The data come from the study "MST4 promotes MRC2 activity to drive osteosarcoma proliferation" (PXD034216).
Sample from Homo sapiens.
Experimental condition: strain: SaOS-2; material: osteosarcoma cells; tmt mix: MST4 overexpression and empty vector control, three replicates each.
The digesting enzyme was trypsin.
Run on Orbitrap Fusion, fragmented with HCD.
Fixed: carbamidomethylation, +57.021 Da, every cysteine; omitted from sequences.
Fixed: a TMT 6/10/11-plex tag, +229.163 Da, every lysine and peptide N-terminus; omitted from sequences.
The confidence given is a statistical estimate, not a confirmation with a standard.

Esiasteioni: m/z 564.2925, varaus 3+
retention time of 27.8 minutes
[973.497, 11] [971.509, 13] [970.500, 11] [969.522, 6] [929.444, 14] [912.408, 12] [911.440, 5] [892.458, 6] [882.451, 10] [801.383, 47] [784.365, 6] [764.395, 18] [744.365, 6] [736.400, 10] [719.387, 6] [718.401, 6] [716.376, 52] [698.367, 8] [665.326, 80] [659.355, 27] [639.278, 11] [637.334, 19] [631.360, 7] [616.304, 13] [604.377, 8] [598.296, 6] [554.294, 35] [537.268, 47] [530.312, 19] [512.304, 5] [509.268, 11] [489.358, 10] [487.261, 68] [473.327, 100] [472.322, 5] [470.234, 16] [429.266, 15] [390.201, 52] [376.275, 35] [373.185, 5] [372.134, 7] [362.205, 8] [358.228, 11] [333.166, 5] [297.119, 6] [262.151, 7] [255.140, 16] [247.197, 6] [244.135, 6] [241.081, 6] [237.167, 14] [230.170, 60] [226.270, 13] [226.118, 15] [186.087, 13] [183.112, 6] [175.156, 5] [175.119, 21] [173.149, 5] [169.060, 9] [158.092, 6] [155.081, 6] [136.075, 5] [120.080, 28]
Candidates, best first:
  QATEGPCNMPK	99%
Molecular formula: C65[13C]8H121N17[15N]2O22S2 | Cleavages seen: 7 of 10 | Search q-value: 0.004 | Measured neutral mass: 1689.856 Da
Ions assigned: 230.170 (tag ion); 237.167 (y2++); 358.228 (b1); 372.134 (PCN internal); 376.275 (y1); 429.266 (b2); 473.327 (y2); 512.304 (b3-H2O); 530.312 (b3); 631.360 (a4); 659.355 (b4); 698.367 (b5-H2O); 716.376 (b5)